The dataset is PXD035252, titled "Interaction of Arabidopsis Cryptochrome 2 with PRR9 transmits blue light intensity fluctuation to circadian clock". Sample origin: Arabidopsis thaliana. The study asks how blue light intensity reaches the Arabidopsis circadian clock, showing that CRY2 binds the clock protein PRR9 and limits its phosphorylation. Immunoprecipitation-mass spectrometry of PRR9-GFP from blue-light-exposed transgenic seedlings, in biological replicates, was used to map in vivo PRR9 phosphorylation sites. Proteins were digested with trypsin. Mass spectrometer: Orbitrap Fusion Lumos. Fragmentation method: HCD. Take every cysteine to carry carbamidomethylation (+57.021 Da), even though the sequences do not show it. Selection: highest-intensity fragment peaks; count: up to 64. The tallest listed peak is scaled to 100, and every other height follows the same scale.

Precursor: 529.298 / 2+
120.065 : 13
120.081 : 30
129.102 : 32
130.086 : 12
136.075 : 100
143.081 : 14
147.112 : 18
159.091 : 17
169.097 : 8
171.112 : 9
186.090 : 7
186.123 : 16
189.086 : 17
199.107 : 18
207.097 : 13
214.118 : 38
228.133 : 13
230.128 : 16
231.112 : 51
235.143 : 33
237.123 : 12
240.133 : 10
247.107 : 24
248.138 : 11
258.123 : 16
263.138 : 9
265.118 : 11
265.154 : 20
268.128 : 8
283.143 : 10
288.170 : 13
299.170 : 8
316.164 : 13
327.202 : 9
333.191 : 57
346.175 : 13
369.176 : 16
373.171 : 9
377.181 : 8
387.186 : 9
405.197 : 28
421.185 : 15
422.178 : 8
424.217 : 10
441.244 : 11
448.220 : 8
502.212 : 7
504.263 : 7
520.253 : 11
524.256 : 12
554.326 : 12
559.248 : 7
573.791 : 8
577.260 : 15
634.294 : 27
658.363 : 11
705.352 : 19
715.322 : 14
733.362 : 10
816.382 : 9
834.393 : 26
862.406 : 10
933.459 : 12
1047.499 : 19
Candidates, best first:
* AAALNIVPTST [confident, 99%]
Modified residues: none; Elemental formula: C46H80N12O16; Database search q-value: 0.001; Precursor neutral mass: 1056.581 Da; Stretches of unproven order: P8-T9
Annotation: y1 (120.065), b2 (143.081), a3 (186.123), y2-H2O (189.086), y2 (207.097), b3 (214.118), b4 (327.202), y4-H2O (387.186), y4 (405.197), b5-NH3 (424.217), b5 (441.244), y5 (504.263), b6 (554.326)